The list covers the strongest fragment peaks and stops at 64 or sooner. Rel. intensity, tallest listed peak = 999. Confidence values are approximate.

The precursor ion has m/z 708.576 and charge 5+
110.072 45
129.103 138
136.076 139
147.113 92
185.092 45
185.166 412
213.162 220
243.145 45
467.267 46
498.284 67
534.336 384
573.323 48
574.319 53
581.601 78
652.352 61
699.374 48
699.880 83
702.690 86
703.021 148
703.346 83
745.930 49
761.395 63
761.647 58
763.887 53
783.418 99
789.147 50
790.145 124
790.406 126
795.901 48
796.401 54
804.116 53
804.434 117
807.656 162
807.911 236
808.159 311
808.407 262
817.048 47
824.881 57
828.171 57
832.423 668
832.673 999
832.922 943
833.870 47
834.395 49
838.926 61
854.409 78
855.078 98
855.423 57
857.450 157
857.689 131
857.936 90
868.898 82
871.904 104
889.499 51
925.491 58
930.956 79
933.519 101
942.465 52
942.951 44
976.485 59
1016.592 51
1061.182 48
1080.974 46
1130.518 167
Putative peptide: LVVADSDSARDGRFIEEIGYYDPTKRPEVLK
Confidence in the match: uncertain, 60%
Neutral mass: 3537.844 Da
Assigned peaks:
185.166 → a2
534.336 → y9^2
213.162 → b2
136.076 → imm(Y)
129.103 → y1-18
783.418 → y13^2
147.113 → y1
857.936 → b16-17^2
930.956 → b17^2
498.284 → b5

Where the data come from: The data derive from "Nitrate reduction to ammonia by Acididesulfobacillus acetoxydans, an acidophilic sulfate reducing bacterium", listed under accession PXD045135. Sample from Acididesulfobacillus acetoxydans. Experimental condition: strain: DSM 29876; material: cells; medium: anoxic basal medium with glycerol and yeast extract; time: mid-exponential phase; treatment: sulfate as electron acceptor (20 mM sulfate). Digestion enzyme: trypsin. Instrument: Orbitrap Exploris 480 (fragmentation by HCD).